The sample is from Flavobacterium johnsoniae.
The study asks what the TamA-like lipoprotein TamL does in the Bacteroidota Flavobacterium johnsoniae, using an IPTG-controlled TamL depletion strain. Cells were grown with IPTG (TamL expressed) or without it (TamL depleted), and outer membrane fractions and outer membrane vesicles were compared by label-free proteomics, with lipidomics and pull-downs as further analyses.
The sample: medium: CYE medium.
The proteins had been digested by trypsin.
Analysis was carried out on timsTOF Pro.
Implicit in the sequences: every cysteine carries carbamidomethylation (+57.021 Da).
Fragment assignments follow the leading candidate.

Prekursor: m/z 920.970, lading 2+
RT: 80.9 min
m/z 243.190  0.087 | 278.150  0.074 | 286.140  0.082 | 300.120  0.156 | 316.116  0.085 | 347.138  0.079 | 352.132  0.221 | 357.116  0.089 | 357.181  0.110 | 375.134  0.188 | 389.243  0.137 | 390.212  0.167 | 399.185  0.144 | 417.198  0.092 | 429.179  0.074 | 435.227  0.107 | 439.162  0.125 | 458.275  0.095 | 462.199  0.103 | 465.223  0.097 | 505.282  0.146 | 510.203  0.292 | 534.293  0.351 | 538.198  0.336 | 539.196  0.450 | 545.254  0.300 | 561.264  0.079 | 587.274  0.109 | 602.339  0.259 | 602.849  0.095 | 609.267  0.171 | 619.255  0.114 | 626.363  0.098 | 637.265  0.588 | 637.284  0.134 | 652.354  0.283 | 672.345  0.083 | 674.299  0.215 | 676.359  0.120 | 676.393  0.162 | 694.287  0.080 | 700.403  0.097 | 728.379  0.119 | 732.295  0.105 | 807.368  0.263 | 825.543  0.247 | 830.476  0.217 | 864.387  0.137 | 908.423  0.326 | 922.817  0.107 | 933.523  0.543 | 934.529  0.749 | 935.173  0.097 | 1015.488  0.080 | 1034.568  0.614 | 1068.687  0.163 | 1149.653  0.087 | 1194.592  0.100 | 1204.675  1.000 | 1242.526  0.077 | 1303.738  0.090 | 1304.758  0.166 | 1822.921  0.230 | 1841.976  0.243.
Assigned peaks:
y2 +MK	278.150
y4 +IN	505.282
y5 +F	652.354
y8 +PAL	933.523
y9 +T	1034.568
y11 +GL	1204.675
y11++	602.849
y12 +V	1303.738
b4	375.134
b5 +Y	538.198
b6 +V	637.265
b7 +G	694.287
b8 +L	807.368
b9 +T	908.423
b4-H2O	357.116
b6-H2O	619.255
a4	347.138
a5	510.203
a6	609.267
int(GMY)	352.132
Leading candidate: ADGMYVGLTPALFINMK, probability 0.99
Chemical formula: C84H133N19O23S2 | Theoretical neutral mass: 1839.9263 Da | Explained intensity: 44% | Bonds covered: 9 of 16 | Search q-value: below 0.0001 | Precursor neutral mass: 1839.925 Da
Probable co-eluting peptide: TESVQEVELPLLLIEK/2 at m/z 920.52, with b4 417.198, b5 545.254, b6 674.299, y7 825.543, b9 1015.488